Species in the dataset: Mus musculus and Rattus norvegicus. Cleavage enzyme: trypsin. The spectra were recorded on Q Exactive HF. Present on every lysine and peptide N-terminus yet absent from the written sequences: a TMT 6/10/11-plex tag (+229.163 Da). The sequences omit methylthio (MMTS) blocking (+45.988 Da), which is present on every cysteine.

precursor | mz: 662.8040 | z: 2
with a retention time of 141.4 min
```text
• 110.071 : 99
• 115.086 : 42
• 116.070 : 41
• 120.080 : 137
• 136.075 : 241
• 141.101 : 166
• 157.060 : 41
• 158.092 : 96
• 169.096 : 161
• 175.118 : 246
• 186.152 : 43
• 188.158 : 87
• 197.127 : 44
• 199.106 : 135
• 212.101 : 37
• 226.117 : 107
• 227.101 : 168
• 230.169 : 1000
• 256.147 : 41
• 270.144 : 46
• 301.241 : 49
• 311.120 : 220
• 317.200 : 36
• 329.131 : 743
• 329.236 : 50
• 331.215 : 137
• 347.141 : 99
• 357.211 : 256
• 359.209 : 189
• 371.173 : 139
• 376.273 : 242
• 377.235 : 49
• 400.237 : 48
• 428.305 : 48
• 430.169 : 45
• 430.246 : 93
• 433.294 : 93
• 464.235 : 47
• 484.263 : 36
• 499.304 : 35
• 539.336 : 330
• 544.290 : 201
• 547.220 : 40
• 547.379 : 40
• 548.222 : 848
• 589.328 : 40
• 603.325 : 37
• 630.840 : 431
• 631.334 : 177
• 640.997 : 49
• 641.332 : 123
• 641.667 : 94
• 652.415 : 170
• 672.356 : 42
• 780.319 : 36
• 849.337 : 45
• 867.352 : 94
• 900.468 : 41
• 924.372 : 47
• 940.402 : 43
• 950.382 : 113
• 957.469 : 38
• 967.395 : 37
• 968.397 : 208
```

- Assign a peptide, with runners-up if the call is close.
  - EANSCSTPAGL: 99%

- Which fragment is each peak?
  {"y4": 357.211, "b1": 359.209, "b2": 430.246, "b3": 544.290, "b5": 780.319, "b6": 867.352, "b7": 968.397, "b6-H2O": 849.337, "b7-H2O": 950.382, "a1": 331.215, "a7": 940.402, "intact tag": 230.169}

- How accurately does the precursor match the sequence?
  We calculate m/z 662.8074, so the error is -5.1 ppm.

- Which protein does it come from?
  MAP kinase-interacting serine/threonine-protein kinase 1 (Mknk1, Q4G050, Rattus norvegicus), residues 403 to 413.

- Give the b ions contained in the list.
  b1, b2, b3, b5, b6 and b7.